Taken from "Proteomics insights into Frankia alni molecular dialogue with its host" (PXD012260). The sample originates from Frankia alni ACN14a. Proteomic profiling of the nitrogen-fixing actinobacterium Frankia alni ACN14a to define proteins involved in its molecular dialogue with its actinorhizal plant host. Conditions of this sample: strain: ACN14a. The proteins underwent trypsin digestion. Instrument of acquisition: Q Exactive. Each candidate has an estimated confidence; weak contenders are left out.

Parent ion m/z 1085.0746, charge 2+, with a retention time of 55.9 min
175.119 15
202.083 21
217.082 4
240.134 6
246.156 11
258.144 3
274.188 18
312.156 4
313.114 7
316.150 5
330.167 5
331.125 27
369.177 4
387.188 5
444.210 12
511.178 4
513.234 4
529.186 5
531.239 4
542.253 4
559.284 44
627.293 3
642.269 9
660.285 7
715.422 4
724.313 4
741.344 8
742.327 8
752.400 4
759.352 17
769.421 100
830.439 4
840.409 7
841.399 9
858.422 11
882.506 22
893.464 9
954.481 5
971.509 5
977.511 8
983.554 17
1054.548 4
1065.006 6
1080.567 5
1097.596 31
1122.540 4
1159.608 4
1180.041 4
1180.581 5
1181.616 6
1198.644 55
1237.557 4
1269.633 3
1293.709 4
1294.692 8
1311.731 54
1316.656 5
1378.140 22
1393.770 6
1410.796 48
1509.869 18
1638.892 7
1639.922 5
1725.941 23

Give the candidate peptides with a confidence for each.
NSEISEVVLTNTLPLPSEAR [99%]

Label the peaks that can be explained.
y1 175.119; y2 246.156; y5 559.284; y7 769.421; y8 882.506; y9 983.554; y10 1097.596; y11 1198.644; y12 1311.731; y13 1410.796; y14 1509.869; y16 1725.941; b2 202.083; b3 331.125; b4 444.210; b5 531.239; b6 660.285; b7 759.352; b8 858.422; b9 971.509; y5-NH3 542.253; y7-NH3 752.400; y10-NH3 1080.567; y11-NH3 1181.616; y12-H2O 1293.709; y12-NH3 1294.692; y13-NH3 1393.770; b3-H2O 313.114; b5-H2O 513.234; b6-H2O 642.269; b7-H2O 741.344; b7-NH3 742.327; b8-H2O 840.409; b8-NH3 841.399; b9-NH3 954.481; b10-H2O 1054.548; b12-H2O 1269.633; int. SE 217.082; int. SEI-H2O 312.156; int. SEV 316.150; int. SEI 330.167

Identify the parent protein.
Ribose-phosphate pyrophosphokinase (prs, Q0RCC1), residues 271 to 290.

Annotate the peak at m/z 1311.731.
The ion y12 accounts for m/z 1311.731: the last 12 residues (LTNTLPLPSEAR), charge 1+.

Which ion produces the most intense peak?
m/z 769.421, ion y7, the last 7 residues (PLPSEAR), charge 1+.